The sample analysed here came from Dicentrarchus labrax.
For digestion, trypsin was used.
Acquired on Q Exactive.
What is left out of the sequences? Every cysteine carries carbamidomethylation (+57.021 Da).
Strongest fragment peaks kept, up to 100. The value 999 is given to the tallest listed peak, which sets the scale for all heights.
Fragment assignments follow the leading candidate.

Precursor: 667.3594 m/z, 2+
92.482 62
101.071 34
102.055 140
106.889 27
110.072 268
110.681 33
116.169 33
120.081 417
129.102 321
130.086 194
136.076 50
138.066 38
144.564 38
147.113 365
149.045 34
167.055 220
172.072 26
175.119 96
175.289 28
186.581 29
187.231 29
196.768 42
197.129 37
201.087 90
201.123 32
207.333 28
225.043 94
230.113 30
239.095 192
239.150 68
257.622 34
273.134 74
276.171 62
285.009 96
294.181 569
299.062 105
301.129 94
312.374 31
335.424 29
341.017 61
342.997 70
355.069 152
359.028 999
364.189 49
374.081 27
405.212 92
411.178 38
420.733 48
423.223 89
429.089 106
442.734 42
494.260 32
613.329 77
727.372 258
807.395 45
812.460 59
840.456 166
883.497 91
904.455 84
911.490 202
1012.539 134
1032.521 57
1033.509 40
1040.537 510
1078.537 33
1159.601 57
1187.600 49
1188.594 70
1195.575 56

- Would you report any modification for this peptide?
  Nope.

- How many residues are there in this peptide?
  The peptide has 11 residues.

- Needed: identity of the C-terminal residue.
  Lysine, K.

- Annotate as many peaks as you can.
  147.113 = y1 +K | 294.181 = y2 +F | 423.223 = y3 +E | 494.260 = y4 +A | 1078.537 = y9 | 613.329 = b5 | 727.372 = b6 +N | 364.189 = b6 2+ | 840.456 = b7 +L | 420.733 = b7 2+ | 911.490 = b8 +A | 1040.537 = b9 +E | 1187.600 = b10 +F | 129.102 = y1-H2O | 130.086 = y1-NH3 | 276.171 = y2-H2O | 405.212 = y3-H2O | 239.150 = b2-NH3 | 812.460 = a7 | 883.497 = a8 | 1012.539 = a9 | 1159.601 = a10 | 201.087 = internal-AE | 102.055 = immonium E | 120.081 = immonium F | 1188.594 = b10 M+1

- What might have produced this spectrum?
  1) VREVENLAEFK | 99%

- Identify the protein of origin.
  Thioredoxin (LOC127379178, A0A8C4ED52), residues 2 to 12.

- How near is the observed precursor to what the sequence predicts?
  Calculated m/z 667.3592 implies an error of +0.4 ppm.